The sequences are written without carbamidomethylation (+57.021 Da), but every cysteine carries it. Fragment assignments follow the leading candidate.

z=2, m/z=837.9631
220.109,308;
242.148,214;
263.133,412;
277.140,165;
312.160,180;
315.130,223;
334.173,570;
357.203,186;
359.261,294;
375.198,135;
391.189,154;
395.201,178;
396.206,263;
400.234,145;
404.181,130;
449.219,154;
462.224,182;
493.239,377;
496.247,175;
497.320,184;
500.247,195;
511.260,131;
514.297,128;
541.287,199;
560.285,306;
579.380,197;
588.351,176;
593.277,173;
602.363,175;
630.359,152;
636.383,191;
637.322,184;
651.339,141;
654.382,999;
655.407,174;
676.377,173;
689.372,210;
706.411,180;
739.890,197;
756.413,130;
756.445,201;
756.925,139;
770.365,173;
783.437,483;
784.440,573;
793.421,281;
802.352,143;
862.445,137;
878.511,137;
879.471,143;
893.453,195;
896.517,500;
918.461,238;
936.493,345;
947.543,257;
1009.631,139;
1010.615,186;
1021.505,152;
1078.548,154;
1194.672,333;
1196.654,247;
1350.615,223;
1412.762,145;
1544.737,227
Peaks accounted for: b2+ at 263.133 | b3+ at 334.173 | y3+ at 359.261 | int VAFG at 375.198 | int GTHV at 395.201 | y6-H2O+ at 636.383 | y6+ at 654.382 | b14-NH3++ at 756.413 | y14++ at 756.445 | y7+ at 783.437 | y8-H2O+ at 878.511 | y8-NH3+ at 879.471 | y8+ at 896.517 | b10+ at 1078.548 | y11+ at 1194.672 | y13+ at 1412.762
Best candidate: YVAFGQLIEGTHVLK - 99%
Modified residues: none
Calculated monoisotopic mass: 1673.9141 Da
Matched intensity: 34%
Species: Mus musculus
Observed mass: 1673.912 Da

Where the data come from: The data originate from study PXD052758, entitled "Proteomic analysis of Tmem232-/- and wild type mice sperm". The sample was sourced from Mus musculus. Protein digestion was performed with trypsin. Analysis was carried out on timsTOF Pro. Charge deconvolution was applied to those fragments whose charge was readable.